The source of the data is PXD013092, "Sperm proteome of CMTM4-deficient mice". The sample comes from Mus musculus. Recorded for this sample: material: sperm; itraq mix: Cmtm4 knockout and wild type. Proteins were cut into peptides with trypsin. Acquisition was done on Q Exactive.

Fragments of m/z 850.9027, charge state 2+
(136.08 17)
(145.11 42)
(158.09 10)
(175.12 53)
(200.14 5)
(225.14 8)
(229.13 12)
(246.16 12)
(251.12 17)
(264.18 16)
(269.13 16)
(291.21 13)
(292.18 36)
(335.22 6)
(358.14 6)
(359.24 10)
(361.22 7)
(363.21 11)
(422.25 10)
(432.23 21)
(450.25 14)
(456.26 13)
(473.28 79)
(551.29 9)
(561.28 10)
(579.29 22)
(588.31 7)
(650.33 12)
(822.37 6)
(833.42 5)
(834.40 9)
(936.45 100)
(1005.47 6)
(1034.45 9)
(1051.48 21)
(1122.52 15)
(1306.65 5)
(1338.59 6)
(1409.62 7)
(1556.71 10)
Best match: (+144.10)-FASEAN(+0.98)GYQDNIAR
Est. probability: 0.99
Modifications: an iTRAQ 4-plex tag on the N-terminus and deamidation on N6; Monoisotopic mass: 1699.7924 Da; Precursor mass error: -0.9 ppm; Share of listed intensity explained: 85%; Cleavages seen: 12 of 13; Source protein: Desmin (Des, P31001); Position in protein: 355-368; Precursor neutral mass: 1699.791 Da; Order taken from the database: Y8-Q9
Interpreted peaks:
* 175.12 = y1
* 246.16 = y2
* 359.24 = y3
* 473.28 = y4
* 588.31 = y5
* 936.45 = y8
* 1051.48 = y9
* 1122.52 = y10
* 1338.59 = y12
* 1409.62 = y13
* 292.18 = b1
* 363.21 = b2
* 450.25 = b3
* 579.29 = b4
* 650.33 = b5
* 822.37 = b7
* 158.09 = y1-NH3
* 229.13 = y2-NH3
* 456.26 = y4-NH3
* 1034.45 = y9-NH3
* 432.23 = b3-H2O
* 561.28 = b4-H2O
* 264.18 = a1
* 335.22 = a2
* 422.25 = a3
* 551.29 = a4
* 358.14 = QDN internal
* 136.08 = immonium Y
* 145.11 = intact tag